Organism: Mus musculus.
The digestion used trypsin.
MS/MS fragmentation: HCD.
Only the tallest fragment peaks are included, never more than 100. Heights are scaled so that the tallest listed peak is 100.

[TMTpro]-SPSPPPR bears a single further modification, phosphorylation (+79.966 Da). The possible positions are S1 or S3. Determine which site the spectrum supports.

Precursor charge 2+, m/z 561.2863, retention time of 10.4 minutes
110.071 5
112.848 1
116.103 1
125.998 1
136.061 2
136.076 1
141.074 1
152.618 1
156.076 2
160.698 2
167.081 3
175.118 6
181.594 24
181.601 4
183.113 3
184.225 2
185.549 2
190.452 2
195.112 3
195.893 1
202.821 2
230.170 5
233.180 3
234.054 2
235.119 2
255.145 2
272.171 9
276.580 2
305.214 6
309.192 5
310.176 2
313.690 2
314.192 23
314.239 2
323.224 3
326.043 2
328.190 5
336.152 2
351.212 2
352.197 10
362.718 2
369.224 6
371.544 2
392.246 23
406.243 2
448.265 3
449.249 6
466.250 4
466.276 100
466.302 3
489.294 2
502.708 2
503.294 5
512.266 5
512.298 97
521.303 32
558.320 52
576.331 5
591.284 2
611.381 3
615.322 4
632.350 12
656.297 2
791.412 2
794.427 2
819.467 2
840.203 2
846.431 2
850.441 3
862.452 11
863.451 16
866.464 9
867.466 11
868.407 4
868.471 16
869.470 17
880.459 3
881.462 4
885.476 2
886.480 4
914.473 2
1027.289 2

It is S3, and not S1, that fits b1 at 392.246 and b2 at 489.294. Site assignment: S3 ([TMTpro]-SPS[Phospho]PPPR).

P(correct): 0.99
Interpreted peaks:
466.28: y4
512.30: prec-H3PO4^2+
558.32: b3-H3PO4
392.25: b1
632.35: y6-H3PO4
352.20: y3-NH3
272.17: y2
175.12: y1
305.21: cleaved tag
449.25: y4-NH3
369.22: y3
448.27: y4-H2O
195.11: int PP
255.15: y2-NH3
489.29: b2
656.30: b3
351.21: y3-H2O